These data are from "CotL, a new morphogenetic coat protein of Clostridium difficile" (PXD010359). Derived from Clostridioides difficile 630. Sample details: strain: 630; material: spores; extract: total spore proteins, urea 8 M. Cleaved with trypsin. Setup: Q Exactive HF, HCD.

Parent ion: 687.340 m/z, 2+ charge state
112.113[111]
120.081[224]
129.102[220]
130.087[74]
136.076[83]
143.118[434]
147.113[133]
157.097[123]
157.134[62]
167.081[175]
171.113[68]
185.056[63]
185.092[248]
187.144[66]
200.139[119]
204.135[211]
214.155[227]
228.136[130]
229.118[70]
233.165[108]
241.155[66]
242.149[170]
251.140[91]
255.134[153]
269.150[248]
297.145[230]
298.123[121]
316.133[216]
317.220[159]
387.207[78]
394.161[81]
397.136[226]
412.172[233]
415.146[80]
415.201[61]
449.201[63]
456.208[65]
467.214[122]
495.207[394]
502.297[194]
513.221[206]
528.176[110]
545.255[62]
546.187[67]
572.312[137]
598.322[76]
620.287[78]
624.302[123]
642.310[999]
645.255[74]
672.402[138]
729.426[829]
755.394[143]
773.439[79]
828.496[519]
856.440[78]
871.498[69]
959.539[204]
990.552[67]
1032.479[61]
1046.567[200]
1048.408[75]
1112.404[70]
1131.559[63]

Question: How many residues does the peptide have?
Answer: 14 amino acid residues.

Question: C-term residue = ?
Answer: K = lysine.

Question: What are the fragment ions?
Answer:
147.11: y1
204.14: y2
317.22: y3
502.30: y5
672.40: y7
729.43: y8
828.50: y9
959.54: y10
1046.57: y11
572.31: y12^2
415.15: b4
546.19: b5
645.26: b6
129.10: y1-H2O
130.09: y1-NH3
397.14: b4-H2O
528.18: b5-H2O
228.14: int(GGI)
298.12: int(PSM-H2O)
316.13: int(PSM)
415.20: int(PSMV)

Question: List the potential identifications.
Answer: DDPSMVGGIGQIGK (99%)

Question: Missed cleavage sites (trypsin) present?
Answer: The peptide contains none.

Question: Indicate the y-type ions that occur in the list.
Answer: y1, y2, y3, y5, y7, y8, y9, y10, y11 and y12.